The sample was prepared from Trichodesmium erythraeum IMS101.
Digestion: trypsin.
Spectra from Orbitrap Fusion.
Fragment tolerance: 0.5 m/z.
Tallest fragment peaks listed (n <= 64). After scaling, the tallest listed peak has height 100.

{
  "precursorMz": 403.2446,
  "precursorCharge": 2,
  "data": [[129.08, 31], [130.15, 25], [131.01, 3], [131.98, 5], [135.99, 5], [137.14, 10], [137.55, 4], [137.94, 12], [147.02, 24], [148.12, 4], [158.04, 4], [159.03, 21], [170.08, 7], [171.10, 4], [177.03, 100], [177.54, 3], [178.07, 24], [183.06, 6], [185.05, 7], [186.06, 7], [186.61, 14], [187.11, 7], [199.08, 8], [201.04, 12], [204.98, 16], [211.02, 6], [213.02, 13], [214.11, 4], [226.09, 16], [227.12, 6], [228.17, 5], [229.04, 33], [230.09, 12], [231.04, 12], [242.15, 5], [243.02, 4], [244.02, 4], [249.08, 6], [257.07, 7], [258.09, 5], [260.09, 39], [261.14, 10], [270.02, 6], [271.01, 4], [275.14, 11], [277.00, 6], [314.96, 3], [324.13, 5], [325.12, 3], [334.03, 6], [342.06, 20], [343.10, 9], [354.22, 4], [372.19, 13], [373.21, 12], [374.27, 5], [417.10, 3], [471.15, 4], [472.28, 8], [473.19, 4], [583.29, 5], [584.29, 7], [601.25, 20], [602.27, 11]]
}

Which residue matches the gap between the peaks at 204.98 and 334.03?
It works out to 129.05, which fits glutamate (E) (residue mass 129.04).

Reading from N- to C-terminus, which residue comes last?
That is lysine (K).

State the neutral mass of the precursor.
804.475 Da, found by subtracting 1.00728 from the m/z and multiplying the difference by 2.

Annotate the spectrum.
147.02 -> y1 +K; 260.09 -> y2 +L; 373.21 -> y3 +I; 472.28 -> y4 +V; 601.25 -> y5 +E; 204.98 -> b2 +GF; 334.03 -> b3 +E; 129.08 -> y1-H2O; 583.29 -> y5-H2O; 584.29 -> y5-NH3; 177.03 -> a2

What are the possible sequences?
GFEVILK
Reliability: confident

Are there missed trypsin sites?
None.

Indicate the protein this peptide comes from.
Hydrogen:quinone oxidoreductase (Tery_3368, Q10Z54), residues 44 to 50.

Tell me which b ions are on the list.
b2 and b3.